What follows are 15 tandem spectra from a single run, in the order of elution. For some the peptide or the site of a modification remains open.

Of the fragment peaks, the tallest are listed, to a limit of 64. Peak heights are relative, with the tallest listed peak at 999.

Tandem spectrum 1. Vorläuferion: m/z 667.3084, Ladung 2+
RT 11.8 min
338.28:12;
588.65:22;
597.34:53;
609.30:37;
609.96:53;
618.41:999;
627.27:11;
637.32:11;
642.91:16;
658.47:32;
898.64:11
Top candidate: (tmt)-EAERNS(ph)YR
How sure: weak, 55%
Measured neutral mass: 1332.602 Da
Labelled peaks: 618.41 = prec-H3PO4++, 658.47 = prec-H2O++, 338.28 = y2, 898.64 = b6-H3PO4

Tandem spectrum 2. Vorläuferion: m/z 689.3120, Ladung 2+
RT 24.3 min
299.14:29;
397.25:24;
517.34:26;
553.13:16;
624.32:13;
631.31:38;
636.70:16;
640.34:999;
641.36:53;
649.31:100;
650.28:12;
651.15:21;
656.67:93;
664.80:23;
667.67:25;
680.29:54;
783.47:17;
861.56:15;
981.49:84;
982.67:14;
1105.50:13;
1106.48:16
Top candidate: (tmt)-S(ph)PTHEMNPR
How sure: very strong, 99%
Source protein: Opalin (Opalin, Q7M750) | Taxon: Mus musculus | Measured neutral mass: 1376.609 Da
Labelled peaks: 640.34 = prec-H3PO4++, 981.49 = y8, 680.29 = prec-H2O++, 517.34 = y4, 397.25 = b1, 1106.48 = b7, 982.67 = y8 M+1

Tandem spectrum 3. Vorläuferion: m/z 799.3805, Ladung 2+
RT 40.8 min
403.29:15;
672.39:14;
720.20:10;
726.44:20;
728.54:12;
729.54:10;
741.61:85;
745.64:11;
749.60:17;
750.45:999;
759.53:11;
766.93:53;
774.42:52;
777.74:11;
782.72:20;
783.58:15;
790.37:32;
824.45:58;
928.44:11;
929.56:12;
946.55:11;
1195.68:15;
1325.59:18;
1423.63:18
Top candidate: (tmt)-RVS(ph)GDGAQDLDR
How sure: strong, 90%
Source protein: Insulin receptor substrate 2 (Irs2, P81122) | Taxon: Mus musculus | Measured neutral mass: 1596.746 Da
Labelled peaks: 750.45 = prec-H3PO4++, 824.45 = b5, 774.42 = y7, 790.37 = prec-H2O++, 726.44 = b5-H3PO4, 403.29 = y3, 783.58 = b6-H3PO4, 928.44 = y9-H2O

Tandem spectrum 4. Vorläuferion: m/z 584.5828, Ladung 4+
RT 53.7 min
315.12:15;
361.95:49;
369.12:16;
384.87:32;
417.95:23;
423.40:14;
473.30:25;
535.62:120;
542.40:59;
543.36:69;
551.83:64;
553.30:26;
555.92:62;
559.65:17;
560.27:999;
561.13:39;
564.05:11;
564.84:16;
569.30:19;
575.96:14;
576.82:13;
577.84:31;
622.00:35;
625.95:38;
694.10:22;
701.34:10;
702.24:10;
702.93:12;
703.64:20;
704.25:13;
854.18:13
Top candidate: (tmt)-RAGDVLEDS(ph)PK(tmt)RPK(tmt)
How sure: strong, 90%
Source protein: Hepatoma-derived growth factor (Hdgf, P51859) | Taxon: Mus musculus | Measured neutral mass: 2334.302 Da
Labelled peaks: 560.27 = prec-H3PO4++++, 543.36 = b8++, 542.40 = y5++, 625.95 = y6++, 577.84 = b9-H3PO4++, 473.30 = y2

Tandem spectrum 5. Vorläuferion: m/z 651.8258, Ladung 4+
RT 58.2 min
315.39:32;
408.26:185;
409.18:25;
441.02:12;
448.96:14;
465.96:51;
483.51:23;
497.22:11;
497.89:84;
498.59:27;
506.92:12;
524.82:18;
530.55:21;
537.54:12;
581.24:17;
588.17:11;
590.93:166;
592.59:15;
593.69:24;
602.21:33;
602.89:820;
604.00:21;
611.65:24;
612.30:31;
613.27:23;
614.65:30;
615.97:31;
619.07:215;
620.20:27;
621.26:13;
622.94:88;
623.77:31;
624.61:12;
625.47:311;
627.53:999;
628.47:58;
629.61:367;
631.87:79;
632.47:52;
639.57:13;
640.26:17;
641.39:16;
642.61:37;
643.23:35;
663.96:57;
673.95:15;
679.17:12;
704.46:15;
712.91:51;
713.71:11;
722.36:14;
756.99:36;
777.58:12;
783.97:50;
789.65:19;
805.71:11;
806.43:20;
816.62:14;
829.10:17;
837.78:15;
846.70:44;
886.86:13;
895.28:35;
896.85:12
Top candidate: (tmt)-YK(tmt)EDADS(ph)PTEDGEK(tmt)PR
How sure: strong, 90%
Could also be: (tmt)-YK(tmt)EDADSPT(ph)EDGEK(tmt)PR (very weak, 5%)
Positional isomers that this scan does not fully resolve.
Source protein: E3 ubiquitin-protein ligase MGRN1 (Mgrn1, Q9D074) | Taxon: Mus musculus | Measured neutral mass: 2603.274 Da
Labelled peaks under the best match: 627.53 = prec-H3PO4++++, 629.61 = y9++ or y3, 625.47 = b7-H3PO4++, 619.07 = y14+++, 408.26 = y5++, 590.93 = b6++, 497.89 = b4++, 663.96 = y10-H3PO4++, 712.91 = y10++, 846.70 = b11-H3PO4++, 756.99 = y12-H3PO4++

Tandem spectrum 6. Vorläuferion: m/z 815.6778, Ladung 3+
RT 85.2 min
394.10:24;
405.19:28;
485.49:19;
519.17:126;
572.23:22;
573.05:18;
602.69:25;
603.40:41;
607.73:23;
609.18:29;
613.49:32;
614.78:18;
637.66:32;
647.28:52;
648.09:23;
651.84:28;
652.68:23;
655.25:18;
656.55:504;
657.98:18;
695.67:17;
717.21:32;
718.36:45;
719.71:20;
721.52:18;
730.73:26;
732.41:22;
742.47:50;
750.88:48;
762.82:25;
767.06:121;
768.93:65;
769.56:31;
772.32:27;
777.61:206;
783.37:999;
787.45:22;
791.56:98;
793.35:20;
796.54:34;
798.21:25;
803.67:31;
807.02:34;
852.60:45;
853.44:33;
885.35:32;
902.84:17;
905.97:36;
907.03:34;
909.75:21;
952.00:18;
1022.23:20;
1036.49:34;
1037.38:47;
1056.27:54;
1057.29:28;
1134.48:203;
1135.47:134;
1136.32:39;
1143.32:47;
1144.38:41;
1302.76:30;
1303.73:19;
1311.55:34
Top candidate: (tmt)-LAAGAES(ph)PQPASGNS(ph)PSEDDR
How sure: strong, 90%
Could also be: (tmt)-LAAGAES(ph)PQPASGNSPS(ph)EDDR (very weak, 10%)
Positional isomers that this scan does not fully resolve.
Source protein: Protein kinase C epsilon type (Prkce, P16054) | Taxon: Mus musculus | Measured neutral mass: 2444.012 Da
Labelled peaks under the best match: 783.37 = prec-H3PO4+++, 656.55 = y12++, 1134.48 = b9, 1135.47 = b9 M+1, 519.17 = b9-H3PO4++, 768.93 = y14++, 1056.27 = y9, 742.47 = b6, 1143.32 = y10, 718.36 = y6, 1144.38 = y10 M+1, 1311.55 = y12, 1036.49 = b9-H3PO4, 885.35 = y7, 613.49 = b5, 1302.76 = b11, 1057.29 = y9 M+1, 405.19 = y3, 651.84 = b11++, 572.23 = y10++, 787.45 = y7-H3PO4, 1303.73 = b11 M+1

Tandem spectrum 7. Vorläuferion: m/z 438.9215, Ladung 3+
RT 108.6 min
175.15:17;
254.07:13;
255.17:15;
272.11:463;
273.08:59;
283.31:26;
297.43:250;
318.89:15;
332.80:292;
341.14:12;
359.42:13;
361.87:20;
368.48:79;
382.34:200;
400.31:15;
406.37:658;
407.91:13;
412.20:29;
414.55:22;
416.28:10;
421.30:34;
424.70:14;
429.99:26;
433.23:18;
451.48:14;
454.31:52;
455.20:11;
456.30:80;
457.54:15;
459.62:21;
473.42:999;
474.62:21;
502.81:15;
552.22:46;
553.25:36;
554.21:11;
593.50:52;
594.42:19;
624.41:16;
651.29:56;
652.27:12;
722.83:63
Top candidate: (tmt)-LLHAVLS(ph)PR
How sure: very strong, 99%
Source protein: Regulator of G protein signaling 7 (Rgs7, Q80XD3) | Taxon: Mus musculus | Measured neutral mass: 1313.743 Da
Labelled peaks: 473.42 = b7-H3PO4++, 406.37 = prec-H3PO4+++, 272.11 = y2, 332.80 = b4++, 297.43 = b3++, 382.34 = b5++, 456.30 = b2, 651.29 = y5, 454.31 = y4-H3PO4, 593.50 = b3, 552.22 = y4, 594.42 = b3 M+1, 652.27 = y5 M+1, 455.20 = y4-H3PO4 M+1

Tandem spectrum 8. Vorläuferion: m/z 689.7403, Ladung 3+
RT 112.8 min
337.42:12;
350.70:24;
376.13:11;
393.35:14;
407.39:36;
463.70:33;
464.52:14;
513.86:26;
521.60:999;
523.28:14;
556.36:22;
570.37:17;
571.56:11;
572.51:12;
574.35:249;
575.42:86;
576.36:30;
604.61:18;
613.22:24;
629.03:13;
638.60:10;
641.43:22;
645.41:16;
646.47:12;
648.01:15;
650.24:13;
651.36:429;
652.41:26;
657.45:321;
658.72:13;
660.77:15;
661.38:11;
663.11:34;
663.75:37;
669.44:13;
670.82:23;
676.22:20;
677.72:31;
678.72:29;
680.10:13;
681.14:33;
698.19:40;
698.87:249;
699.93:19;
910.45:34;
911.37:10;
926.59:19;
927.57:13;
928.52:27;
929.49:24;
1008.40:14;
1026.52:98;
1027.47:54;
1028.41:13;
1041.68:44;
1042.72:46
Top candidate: (tmt)-K(tmt)LLLDPSST(ph)PTK(tmt)
How sure: weak, 60%
Could also be: (tmt)-K(tmt)LLLDPSS(ph)TPTK(tmt) (very weak, 25%); (tmt)-K(tmt)LLLDPS(ph)STPTK(tmt) (very weak, 10%)
Positional isomers that this scan does not fully resolve.
Source protein: Ragulator complex protein LAMTOR1 (Lamtor1, Q9CQ22) | Taxon: Mus musculus | Measured neutral mass: 2066.199 Da
Labelled peaks under the best match: 521.60 = b5++, 657.45 = prec-H3PO4+++, 574.35 = y3, 698.87 = b9-H3PO4++, 1026.52 = y7, 575.42 = y3 M+1, 1027.47 = y7 M+1, 1041.68 = b5, 407.39 = b3++, 928.52 = y7-H3PO4, 513.86 = y7++, 350.70 = b2++, 556.36 = y3-H2O

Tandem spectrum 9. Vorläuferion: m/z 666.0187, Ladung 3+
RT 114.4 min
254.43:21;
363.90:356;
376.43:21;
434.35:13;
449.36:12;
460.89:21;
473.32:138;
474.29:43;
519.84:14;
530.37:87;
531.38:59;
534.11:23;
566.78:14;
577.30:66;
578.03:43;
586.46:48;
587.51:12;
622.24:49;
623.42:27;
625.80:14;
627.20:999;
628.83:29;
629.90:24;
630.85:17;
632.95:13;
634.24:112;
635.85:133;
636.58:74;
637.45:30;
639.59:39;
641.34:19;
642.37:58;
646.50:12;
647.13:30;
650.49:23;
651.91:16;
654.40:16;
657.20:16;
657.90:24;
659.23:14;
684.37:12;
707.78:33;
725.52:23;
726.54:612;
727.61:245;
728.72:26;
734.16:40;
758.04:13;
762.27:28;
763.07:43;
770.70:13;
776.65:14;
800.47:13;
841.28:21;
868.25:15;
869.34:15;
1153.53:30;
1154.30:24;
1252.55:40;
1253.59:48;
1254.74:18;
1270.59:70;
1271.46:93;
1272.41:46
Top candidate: (tmt)-SAAES(ph)ISESVPVGPK(tmt)
How sure: weak, 60%
Could also be: (tmt)-SAAESIS(ph)ESVPVGPK(tmt) (very weak, 25%); (tmt)-S(ph)AAESISESVPVGPK(tmt) (very weak, 10%)
Positional isomers that this scan does not fully resolve.
Source protein: Ubiquitin carboxyl-terminal hydrolase 5 (Usp5, P56399) | Taxon: Mus musculus | Measured neutral mass: 1995.034 Da
Labelled peaks under the best match: 627.20 = b10-H2O++, 726.54 = y5, 363.90 = y5++, 727.61 = y5 M+1, 473.32 = y2, 530.37 = y3, 1270.59 = b10, 577.30 = b9-H2O++, 586.46 = b9++, 474.29 = y2 M+1, 1252.55 = b10-H2O, 734.16 = b12++, 1153.53 = b9-H2O, 376.43 = y1

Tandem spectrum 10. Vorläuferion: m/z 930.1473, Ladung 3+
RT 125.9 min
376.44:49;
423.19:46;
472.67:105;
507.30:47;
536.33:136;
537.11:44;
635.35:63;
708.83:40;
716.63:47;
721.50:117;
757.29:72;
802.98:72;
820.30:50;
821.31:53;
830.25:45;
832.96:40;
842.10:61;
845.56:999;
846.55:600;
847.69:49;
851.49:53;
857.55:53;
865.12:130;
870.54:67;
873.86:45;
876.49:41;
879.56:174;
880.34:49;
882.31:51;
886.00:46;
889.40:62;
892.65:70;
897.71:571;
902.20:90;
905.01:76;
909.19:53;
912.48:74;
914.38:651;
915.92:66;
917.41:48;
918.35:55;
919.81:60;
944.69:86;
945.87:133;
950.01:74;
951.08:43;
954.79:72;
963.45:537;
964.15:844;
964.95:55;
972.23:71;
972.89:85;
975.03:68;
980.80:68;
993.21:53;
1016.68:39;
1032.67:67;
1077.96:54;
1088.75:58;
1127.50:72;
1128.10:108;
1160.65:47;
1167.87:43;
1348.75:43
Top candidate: (tmt)-LK(tmt)EDS(ph)EAESTESVPLVC(cam)K(tmt)
How sure: strong, 90%
Could also be: (tmt)-LK(tmt)EDSEAESTES(ph)VPLVC(cam)K(tmt) (very weak, 5%)
Positional isomers that this scan does not fully resolve.
Source protein: Metabotropic glycine receptor (Gpr158, Q8C419) | Taxon: Mus musculus | Measured neutral mass: 2787.420 Da
Labelled peaks under the best match: 845.56 = y5, 846.55 = y5 M+1, 897.71 = prec-H3PO4+++, 963.45 = b13-H2O++, 879.56 = b11++, 536.33 = y2, 472.67 = b4++ or y6++, 944.69 = y6 or b4, 972.89 = b13++, 635.35 = y3, 376.44 = y1, 1160.65 = y8, 1348.75 = y10

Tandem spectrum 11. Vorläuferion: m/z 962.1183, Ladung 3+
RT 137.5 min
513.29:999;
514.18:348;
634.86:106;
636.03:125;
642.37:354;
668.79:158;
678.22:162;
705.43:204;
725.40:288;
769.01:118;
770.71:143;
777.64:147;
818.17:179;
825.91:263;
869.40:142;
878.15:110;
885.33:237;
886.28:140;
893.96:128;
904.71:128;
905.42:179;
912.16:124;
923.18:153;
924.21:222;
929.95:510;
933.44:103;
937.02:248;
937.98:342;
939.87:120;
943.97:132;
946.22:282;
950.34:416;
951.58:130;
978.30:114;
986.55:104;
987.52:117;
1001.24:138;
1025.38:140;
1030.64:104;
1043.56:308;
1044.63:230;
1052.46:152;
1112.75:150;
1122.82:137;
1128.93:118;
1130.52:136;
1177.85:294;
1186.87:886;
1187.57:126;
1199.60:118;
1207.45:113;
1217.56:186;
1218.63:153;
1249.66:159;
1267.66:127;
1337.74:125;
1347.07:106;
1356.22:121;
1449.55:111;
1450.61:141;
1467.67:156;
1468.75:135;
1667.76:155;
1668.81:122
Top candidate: (tmt)-TNS(ph)PDLDSQSLSLSSGTDQEPLQR
How sure: strong, 85%
Could also be: (tmt)-T(ph)NSPDLDSQSLSLSSGTDQEPLQR (very weak, 10%)
Positional isomers that this scan does not fully resolve.
Source protein: Actin-binding LIM protein 2 (Ablim2, Q8BL65) | Taxon: Mus musculus | Measured neutral mass: 2883.333 Da
Labelled peaks under the best match: 513.29 = y4, 1186.87 = b20++, 929.95 = prec-H3PO4+++, 950.34 = b16++, 642.37 = y5, 514.18 = y4 M+1, 1043.56 = y9, 885.33 = y7, 1044.63 = y9 M+1, 1217.56 = y11, 1467.67 = b11, 1667.76 = b13, 1218.63 = y11 M+1, 1052.46 = b7, 1450.61 = b11-NH3, 886.28 = y7 M+1, 1130.52 = y10, 1468.75 = b11 M+1, 1267.66 = b9, 1668.81 = b13 M+1, 769.01 = b12-H2O++, 1449.55 = b11-H2O, 878.15 = b14++, 986.55 = y8

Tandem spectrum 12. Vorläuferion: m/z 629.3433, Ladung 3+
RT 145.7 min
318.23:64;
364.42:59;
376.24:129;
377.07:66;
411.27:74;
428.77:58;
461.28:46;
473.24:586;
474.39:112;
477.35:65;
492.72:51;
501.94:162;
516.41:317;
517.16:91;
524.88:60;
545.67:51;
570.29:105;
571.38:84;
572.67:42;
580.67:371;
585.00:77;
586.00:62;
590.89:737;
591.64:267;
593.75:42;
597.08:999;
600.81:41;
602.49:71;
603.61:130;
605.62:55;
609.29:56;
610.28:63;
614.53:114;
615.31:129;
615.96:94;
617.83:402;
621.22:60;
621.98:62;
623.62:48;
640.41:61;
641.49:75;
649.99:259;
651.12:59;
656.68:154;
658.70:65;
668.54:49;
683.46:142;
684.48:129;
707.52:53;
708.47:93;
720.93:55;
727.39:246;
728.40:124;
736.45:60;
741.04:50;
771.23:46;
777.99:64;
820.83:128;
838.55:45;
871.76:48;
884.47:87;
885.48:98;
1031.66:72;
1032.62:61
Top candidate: (tmt)-ALGVISNFQSS(ph)PK(tmt)
How sure: very strong, 98%
Source protein: Transmembrane and coiled-coil domains protein 1 (Tmcc1, Q69ZZ6) | Taxon: Mus musculus | Measured neutral mass: 1885.008 Da
Labelled peaks: 597.08 = prec-H3PO4+++, 473.24 = y2, 580.67 = b9++, 516.41 = b8++, 649.99 = y9-H2O++, 727.39 = y4, 501.94 = y6++, 683.46 = b5, 376.24 = y1, 728.40 = y4 M+1, 474.39 = y2 M+1, 570.29 = b4, 708.47 = y10++, 884.47 = b7, 1031.66 = b8, 602.49 = y8++, 640.41 = y3

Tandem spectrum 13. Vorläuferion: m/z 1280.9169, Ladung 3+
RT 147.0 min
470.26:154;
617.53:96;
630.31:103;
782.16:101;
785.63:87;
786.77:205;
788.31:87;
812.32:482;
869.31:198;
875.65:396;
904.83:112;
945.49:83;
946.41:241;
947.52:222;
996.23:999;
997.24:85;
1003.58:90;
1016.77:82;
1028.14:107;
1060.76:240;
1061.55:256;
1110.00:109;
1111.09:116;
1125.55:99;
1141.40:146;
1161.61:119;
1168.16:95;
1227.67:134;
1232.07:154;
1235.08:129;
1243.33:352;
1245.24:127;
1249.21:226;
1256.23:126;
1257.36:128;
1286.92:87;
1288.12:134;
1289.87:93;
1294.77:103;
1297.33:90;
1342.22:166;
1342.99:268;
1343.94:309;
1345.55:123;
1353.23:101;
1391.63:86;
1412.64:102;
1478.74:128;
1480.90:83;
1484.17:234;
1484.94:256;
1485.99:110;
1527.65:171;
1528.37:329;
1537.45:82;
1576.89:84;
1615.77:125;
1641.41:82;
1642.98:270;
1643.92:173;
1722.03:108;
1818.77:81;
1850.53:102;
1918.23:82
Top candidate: (ac)-AESSAATQSPSVSSSSSGAEPSALGGGGGS(ph)PGAC(cam)PALGAK(tmt)
How sure: moderate, 75%
Could also be: (ac)-AESSAATQSPSVSSSSSGAEPS(ph)ALGGGGGSPGAC(cam)PALGAK(tmt) (very weak, 15%)
Positional isomers that this scan does not fully resolve.
Source protein: Reticulon-3 (Rtn3, Q9ES97) | Taxon: Mus musculus | Measured neutral mass: 3839.729 Da
Labelled peaks under the best match: 996.23 = y20++, 812.32 = y16++, 875.65 = b9, 1243.33 = b29-H2O++, 1528.37 = b35-H3PO4++ or b34++, 1060.76 = y21++, 1484.17 = y31++, 1527.65 = y32++, 1342.22 = y28++, 470.26 = b5-H2O, 1141.40 = b12-NH3, 1110.00 = b24++, 617.53 = y4, 1168.16 = y24++, 788.31 = b8, 1286.92 = b30-H3PO4++, 785.63 = y6, 1391.63 = y29++ or a15, 945.49 = y7, 1016.77 = y8

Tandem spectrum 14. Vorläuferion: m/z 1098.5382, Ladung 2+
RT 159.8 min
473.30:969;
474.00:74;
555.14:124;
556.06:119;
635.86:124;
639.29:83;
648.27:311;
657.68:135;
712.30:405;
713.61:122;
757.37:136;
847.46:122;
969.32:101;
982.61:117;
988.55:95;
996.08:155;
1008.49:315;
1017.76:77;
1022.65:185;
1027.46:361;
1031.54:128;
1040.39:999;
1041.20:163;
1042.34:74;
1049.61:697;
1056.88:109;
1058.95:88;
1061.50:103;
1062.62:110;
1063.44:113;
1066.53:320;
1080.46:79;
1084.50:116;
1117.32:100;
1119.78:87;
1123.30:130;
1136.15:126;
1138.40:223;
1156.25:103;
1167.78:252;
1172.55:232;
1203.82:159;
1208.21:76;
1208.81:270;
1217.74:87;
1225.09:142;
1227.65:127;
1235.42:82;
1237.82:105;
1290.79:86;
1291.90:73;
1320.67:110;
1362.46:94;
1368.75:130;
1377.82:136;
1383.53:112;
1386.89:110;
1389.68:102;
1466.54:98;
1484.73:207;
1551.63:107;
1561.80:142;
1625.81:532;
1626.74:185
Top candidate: (tmt)-GM(ox)YDGPVFDLTTT(ph)PK(tmt)
How sure: moderate, 65%
Could also be: (tmt)-GM(ox)YDGPVFDLT(ph)TTPK(tmt) (very weak, 10%); (tmt)-GM(ox)YDGPVFDLTT(ph)TPK(tmt) (very weak, 10%)
Positional isomers that this scan does not fully resolve.
Source protein: Dihydropyrimidinase-related protein 3 (Dpysl3, Q62188) | Taxon: Mus musculus | Measured neutral mass: 2195.062 Da
Labelled peaks under the best match: 473.30 = y2, 1049.61 = prec-H3PO4++, 1625.81 = b13-H3PO4, 712.30 = b4, 1484.73 = y11, 1626.74 = b13-H3PO4 M+1, 1227.65 = b9, 1084.50 = y7, 1386.89 = y11-H3PO4, 969.32 = y6

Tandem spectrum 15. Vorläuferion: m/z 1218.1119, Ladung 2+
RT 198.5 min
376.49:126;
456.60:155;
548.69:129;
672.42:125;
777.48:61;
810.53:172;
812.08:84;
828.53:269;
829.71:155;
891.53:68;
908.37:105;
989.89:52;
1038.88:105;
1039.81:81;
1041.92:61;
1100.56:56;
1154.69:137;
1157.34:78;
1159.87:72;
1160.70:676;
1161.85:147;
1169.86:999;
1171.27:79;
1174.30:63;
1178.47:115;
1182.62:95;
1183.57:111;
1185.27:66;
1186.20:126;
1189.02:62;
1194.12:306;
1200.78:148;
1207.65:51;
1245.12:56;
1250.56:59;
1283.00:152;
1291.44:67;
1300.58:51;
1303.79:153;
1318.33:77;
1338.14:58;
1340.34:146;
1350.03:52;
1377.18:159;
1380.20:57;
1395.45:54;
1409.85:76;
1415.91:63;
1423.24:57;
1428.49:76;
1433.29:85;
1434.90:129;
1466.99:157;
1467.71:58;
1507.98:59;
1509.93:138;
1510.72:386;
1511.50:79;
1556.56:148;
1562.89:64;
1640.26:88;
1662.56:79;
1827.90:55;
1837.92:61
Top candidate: (tmt)-LISESS(ph)PMNEFETLTAK(tmt)
How sure: strong, 85%
Could also be: (tmt)-LISES(ph)SPMNEFETLTAK(tmt) (very weak, 15%)
Positional isomers that this scan does not fully resolve.
Source protein: Kinesin-like protein KIF21A (Kif21a, Q9QXL2) | Taxon: Mus musculus | Measured neutral mass: 2434.209 Da
Labelled peaks under the best match: 828.53 = b6-H3PO4, 456.60 = b2, 829.71 = b6-H3PO4 M+1, 1509.93 = y11, 1154.69 = b8, 548.69 = y3, 376.49 = y1, 672.42 = b4, 1038.88 = y7, 1039.81 = y7 M+1, 891.53 = y6, 1250.56 = b9-H2O

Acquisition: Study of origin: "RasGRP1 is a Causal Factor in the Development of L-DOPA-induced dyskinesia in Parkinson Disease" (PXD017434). Sample from Mus musculus. Cleavage enzyme: trypsin. Acquired on Orbitrap Fusion with CID. Expect fragment mass errors of up to 0.5 m/z.